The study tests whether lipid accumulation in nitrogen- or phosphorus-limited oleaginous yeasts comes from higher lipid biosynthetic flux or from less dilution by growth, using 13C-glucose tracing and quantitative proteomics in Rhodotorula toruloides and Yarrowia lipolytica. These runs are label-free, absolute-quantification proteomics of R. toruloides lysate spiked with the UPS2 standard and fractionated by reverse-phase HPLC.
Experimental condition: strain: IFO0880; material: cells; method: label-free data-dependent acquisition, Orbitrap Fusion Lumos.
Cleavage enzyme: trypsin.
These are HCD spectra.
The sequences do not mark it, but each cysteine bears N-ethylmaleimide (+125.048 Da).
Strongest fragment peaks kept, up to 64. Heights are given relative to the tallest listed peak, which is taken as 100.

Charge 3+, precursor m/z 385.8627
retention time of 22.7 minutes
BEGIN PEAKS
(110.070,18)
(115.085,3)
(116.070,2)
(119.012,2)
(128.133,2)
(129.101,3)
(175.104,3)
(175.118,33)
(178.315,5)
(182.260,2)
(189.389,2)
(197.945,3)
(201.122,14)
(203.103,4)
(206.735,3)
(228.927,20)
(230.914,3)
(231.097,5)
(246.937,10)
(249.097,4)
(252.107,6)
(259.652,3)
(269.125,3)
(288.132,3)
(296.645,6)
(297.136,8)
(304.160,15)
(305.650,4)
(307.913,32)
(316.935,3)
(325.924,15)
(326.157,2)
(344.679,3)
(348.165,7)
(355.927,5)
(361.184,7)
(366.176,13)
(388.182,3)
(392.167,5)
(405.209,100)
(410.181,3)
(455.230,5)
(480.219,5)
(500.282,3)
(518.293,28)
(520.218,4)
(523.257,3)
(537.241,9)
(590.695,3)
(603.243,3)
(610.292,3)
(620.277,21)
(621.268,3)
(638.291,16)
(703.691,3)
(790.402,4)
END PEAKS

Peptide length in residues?
A total of 10 residues.

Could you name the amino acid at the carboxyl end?
Arginine (R).

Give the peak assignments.
175.118 = y1+ | 304.160 = y2+ | 405.209 = y3+ | 518.293 = y4+ | 259.652 = y4++ | 790.402 = y7+ | 366.176 = b3+ | 480.219 = b4+ | 537.241 = b5+ | 269.125 = b5++ | 638.291 = b6+ | 388.182 = y3-NH3+ | 500.282 = y4-H2O+ | 455.230 = y8-H2O++ | 348.165 = b3-H2O+ | 520.218 = b5-NH3+ | 620.277 = b6-H2O+ | 621.268 = b6-NH3+ | 201.122 = a2+ | 610.292 = a6+ | 203.103 = TE-CO internal | 231.097 = TE internal | 252.107 = HN internal | 410.181 = HNGT internal | 110.070 = Imm-H

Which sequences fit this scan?
DLHNGTITER
How sure: 0.99